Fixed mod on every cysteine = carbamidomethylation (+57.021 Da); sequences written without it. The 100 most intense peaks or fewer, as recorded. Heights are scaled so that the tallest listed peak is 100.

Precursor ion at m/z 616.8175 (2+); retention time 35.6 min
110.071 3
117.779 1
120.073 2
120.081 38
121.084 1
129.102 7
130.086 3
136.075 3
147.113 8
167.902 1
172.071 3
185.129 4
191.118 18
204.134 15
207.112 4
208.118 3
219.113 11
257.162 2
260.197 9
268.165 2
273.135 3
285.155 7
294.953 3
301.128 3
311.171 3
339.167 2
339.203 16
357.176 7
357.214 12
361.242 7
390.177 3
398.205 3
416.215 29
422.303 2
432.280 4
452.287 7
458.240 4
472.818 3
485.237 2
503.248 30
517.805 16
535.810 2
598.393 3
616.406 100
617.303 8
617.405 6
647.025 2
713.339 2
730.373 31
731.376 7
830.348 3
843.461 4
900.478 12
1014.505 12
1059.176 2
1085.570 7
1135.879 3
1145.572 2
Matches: {"FANGINISPDGK": "confident"}
PTMs: none
Molecular formula: C54H85N15O18
Monoisotopic mass: 1231.6197 Da
Error: +0.6 ppm
Backbone bonds with an ion: 9 of 11
Neutral mass: 1231.620 Da
Order not fixed by the main ion series: N6-I7, P9-D10
Marked peaks:
- y1, 147.113
- y2, 204.134
- y4, 416.215
- y5, 503.248
- y7, 730.373
- y8, 843.461
- y9, 900.478
- y11, 1085.570
- b2, 219.113
- b4, 390.177
- y1-H2O, 129.102
- y1-NH3, 130.086
- y4-H2O, 398.205
- y5-H2O, 485.237
- y7-NH3, 713.339
- y7-NH3²⁺, 357.176
- a2, 191.118
- internal NG, 172.071
- internal NGI, 285.155
- immonium F, 120.081
- immonium F M+1, 121.084
- y7 M+1, 731.376

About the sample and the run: Organism(s): Homo sapiens. Peptide fragmentation: HCD.